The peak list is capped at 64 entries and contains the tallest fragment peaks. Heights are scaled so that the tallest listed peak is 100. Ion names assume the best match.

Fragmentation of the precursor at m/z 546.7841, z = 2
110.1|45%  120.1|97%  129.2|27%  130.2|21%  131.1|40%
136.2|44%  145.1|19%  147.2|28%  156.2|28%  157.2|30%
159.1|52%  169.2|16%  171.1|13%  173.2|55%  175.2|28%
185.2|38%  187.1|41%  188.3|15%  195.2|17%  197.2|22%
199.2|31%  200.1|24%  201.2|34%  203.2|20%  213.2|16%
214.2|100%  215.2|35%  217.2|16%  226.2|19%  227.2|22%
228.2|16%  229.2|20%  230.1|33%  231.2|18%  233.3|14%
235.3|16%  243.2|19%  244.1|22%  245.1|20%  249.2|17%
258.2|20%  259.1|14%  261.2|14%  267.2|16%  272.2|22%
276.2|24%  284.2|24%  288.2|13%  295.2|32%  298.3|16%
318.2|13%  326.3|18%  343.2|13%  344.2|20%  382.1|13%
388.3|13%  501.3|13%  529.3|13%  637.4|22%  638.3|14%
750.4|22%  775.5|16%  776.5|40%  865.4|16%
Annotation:
147.2 y1
276.2 y2
637.4 y5
750.4 y6
159.1 b2
230.1 b3
343.2 b4
129.2 y1-H2O
131.1 a2
Putative IDs:
1. SAALIMTEEK (confidence 85%)
2. something else (confidence 15%)
Modified residues: none
Molecular formula: C46H81N11O17S
Calculated mass: 1091.5533 Da
Precursor mass error: +0.4 ppm
Taxon: Apis mellifera
Specificity: one end was not made by the enzyme
Order taken from the database: S1-A2, M6-E8

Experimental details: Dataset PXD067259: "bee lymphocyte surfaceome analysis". Sample: Apis mellifera. Recorded for this sample: material: hemocytes; extract: cell-surface tryptic shaving peptides. The protease used was trypsin. Recorded with HCD fragmentation (instrument: Orbitrap Exploris 240). Fragment tolerance: 0.5 m/z.